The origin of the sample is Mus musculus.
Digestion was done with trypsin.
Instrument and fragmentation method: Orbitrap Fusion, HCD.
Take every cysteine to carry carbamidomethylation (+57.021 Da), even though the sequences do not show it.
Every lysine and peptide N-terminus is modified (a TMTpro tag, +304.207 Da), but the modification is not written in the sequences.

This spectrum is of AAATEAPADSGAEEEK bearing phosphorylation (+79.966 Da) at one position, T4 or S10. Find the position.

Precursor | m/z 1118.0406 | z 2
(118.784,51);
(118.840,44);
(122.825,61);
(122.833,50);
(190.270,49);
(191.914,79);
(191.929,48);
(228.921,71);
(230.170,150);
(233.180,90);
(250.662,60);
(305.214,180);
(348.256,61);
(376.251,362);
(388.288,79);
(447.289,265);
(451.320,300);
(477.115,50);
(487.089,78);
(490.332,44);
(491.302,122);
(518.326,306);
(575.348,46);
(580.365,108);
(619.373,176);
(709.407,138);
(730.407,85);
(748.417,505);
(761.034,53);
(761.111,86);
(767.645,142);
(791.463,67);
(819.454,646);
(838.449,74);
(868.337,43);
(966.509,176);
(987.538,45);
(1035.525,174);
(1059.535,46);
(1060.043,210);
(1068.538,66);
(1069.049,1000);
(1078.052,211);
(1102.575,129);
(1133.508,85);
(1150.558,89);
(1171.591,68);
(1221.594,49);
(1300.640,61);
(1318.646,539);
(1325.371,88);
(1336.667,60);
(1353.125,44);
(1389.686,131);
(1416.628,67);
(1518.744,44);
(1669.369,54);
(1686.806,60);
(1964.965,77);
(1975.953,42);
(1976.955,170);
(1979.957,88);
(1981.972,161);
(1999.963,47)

Result: site S10, AAATEAPADS[Phospho]GAEEEK. A fit to b4+ at 619.373, b5+ at 748.417 and b6+ at 819.454 is obtained with S10 and not with T4.

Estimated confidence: 99%
Explained peaks: 305.214 is cleaved tag | 348.256 is a1+ | 376.251 is b1+ | 447.289 is b2+ | 451.320 is y1+ | 490.332 is a3+ | 518.326 is b3+ | 580.365 is y2+ | 619.373 is b4+ | 709.407 is y3+ | 730.407 is b5-H2O+ | 748.417 is b5+ | 791.463 is a6+ | 819.454 is b6+ | 838.449 is y4+ | 966.509 is y6+ | 987.538 is b8+ | 1035.525 is y7-H3PO4+ | 1069.049 is p-H3PO4++ | 1102.575 is b9+ | 1133.508 is y7+ | 1150.558 is y8-H3PO4+ | 1171.591 is b10-H3PO4+ | 1221.594 is y9-H3PO4+ | 1318.646 is y10-H3PO4+ | 1389.686 is y11-H3PO4+ | 1416.628 is y10+